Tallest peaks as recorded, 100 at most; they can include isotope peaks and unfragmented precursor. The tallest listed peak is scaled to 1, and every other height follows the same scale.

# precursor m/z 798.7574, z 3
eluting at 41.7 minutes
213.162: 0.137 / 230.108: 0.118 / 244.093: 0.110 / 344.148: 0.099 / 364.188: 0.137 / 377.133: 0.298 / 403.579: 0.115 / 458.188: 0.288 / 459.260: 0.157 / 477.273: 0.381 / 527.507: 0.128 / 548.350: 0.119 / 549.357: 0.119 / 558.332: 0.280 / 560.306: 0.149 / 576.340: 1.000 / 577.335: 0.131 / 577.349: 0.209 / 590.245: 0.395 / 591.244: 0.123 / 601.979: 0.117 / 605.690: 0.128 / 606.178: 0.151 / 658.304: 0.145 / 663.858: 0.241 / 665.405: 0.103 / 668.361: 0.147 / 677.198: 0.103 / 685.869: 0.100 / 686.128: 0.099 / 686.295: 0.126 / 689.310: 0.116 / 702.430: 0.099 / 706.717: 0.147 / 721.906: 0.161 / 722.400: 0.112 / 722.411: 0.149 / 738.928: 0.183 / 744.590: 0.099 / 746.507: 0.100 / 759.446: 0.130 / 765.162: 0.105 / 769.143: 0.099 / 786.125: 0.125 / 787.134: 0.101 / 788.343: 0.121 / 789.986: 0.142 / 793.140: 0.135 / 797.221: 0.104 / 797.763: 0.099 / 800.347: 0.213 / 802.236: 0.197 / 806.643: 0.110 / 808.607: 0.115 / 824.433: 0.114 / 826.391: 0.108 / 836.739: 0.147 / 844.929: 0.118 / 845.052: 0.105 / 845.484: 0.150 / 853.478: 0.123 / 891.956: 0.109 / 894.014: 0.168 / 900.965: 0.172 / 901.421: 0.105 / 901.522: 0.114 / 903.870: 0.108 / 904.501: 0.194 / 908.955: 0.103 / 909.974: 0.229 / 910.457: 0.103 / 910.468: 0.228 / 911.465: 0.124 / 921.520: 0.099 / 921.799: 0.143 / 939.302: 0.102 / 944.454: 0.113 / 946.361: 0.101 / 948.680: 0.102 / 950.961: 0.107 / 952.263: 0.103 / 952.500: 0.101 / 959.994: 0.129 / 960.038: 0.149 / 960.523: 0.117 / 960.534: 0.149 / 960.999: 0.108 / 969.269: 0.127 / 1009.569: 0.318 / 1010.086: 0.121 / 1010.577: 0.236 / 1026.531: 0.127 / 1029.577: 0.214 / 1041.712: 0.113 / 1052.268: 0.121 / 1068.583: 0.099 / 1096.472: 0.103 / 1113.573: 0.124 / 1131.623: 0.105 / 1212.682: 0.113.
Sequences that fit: {"LVTYVPVTTFKNLQTVNVDEN": "high"}
Modified residues: none
Chemical formula: C108H172N26O35
Calculated monoisotopic mass: 2393.2478 Da
Precursor error: +1.1 ppm
Explained intensity: 36%
Bond coverage: 9 of 20
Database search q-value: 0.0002
Neutral mass: 2393.250 Da
Labelled peaks: 377.133 is y3+ +DEN; 590.245 is y5+ +NV; 689.310 is y6+ +V; 909.974 is y16++; 213.162 is b2+ +LV; 477.273 is b4+ +TY; 576.340 is b5+ +V; 738.928 is b13++; 853.478 is b15++ +QT; 960.038 is b17++ +VN; 1009.569 is b18++ +V; 1131.623 is b20++ +DE; 244.093 is y2-H2O+; 458.188 is y4-H2O+; 900.965 is y16-H2O++; 459.260 is b4-H2O+; 558.332 is b5-H2O+; 894.014 is b16-H2O++; 548.350 is a5+; 344.148 is int VDE; 364.188 is int VTY; 591.244 is y5+ iso1; 910.468 is y16++ iso1; 960.534 is b17++ iso1

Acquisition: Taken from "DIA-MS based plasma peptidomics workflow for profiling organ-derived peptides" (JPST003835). Organism of origin: Mus musculus. The sample: material: liver; extract: endogenous peptide extract. Enzyme: none (no digestion step). The instrument was timsTOF HT.